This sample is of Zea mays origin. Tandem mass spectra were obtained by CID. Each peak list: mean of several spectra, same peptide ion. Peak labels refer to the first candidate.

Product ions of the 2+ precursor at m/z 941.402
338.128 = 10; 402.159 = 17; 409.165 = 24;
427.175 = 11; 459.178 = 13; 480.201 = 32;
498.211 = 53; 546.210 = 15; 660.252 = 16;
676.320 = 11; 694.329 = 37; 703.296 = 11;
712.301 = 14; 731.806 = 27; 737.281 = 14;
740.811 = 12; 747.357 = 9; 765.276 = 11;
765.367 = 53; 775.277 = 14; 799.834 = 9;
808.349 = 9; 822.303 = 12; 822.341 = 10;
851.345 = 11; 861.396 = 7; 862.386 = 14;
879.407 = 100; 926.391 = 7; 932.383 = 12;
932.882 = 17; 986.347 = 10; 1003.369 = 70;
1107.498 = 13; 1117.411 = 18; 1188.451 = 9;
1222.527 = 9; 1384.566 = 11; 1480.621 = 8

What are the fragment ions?
402.159 -> y3, 459.178 -> y4, 546.210 -> y5, 660.252 -> y6, 775.277 -> y7, 1003.369 -> y9, 1117.411 -> y10, 1188.451 -> y11, 1384.566 -> y13, 427.175 -> b4, 498.211 -> b5, 694.329 -> b7, 765.367 -> b8, 879.407 -> b9, 1107.498 -> b11, 1222.527 -> b12, 1480.621 -> b15, 986.347 -> y9-NH3, 338.128 -> b3-H2O, 409.165 -> b4-H2O, 480.201 -> b5-H2O, 676.320 -> b7-H2O, 747.357 -> b8-H2O, 861.396 -> b9-H2O, 862.386 -> b9-NH3, 932.383 -> precursor-H2O++, 932.882 -> precursor-NH3++

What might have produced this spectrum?
1. EPEAAPVANPMDNSGYGY: 99%

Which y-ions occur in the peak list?
y3, y4, y5, y6, y7, y9, y10, y11 and y13.

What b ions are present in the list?
b4, b5, b7, b8, b9, b11, b12 and b15.

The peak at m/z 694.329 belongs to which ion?
The ion at m/z 694.329 is b7, corresponding to the first 7 residues (EPEAAPV), charge 1+.

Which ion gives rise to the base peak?
The peak at m/z 879.407 is b9: the first 9 residues (EPEAAPVAN), charge 1+.